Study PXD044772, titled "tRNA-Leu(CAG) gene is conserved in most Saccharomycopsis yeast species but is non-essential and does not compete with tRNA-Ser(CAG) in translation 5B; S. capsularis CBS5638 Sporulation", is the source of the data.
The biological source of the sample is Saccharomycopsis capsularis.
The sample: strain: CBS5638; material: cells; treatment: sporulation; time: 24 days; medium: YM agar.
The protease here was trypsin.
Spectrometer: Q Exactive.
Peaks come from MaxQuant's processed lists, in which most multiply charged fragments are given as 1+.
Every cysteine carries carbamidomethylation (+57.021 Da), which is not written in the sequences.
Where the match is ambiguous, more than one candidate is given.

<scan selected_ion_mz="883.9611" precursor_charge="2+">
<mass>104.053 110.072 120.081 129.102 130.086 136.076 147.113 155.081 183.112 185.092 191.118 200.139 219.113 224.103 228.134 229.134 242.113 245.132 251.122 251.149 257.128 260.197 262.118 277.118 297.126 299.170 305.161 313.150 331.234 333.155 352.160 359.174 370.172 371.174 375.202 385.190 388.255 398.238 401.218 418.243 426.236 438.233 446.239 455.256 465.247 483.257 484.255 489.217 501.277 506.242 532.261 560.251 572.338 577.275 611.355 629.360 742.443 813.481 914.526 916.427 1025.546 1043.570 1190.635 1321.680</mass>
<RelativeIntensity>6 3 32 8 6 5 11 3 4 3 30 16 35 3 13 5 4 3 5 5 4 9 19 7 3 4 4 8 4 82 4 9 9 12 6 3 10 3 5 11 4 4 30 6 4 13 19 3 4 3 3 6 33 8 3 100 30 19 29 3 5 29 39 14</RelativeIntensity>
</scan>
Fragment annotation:
104.05 Imm-M
120.08 Imm-F
129.10 y1-18
130.09 y1-17
147.11 y1
155.08 int GP
185.09 int PS
191.12 a2
200.14 int NL-28
219.11 b2
224.10 int GPS-18
228.13 int NL
242.11 int GPS
245.13 int LM
260.20 y2
262.12 int FN
277.12 int FE
305.16 a3
313.15 int PSGA
331.23 y3
333.16 b3
359.17 int NLM
375.20 int FNL
388.26 y4
398.24 y9-18^2+
418.24 a4
426.24 int PSGAL
446.24 b4
506.24 int FNLM
560.25 b5-17
572.34 y6
577.28 b5
611.36 y7-18
629.36 y7
742.44 y8
813.48 y9
914.53 y10
1043.57 y11
1190.64 y12
1321.68 y13
Candidate sequences:
1. AFNLMFETAIGPSGALK 99%
Mods: none; Formula: C81H127N19O23S; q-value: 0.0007; Measured neutral mass: 1765.908 Da; Order taken from the database: A1-F2, P12-S13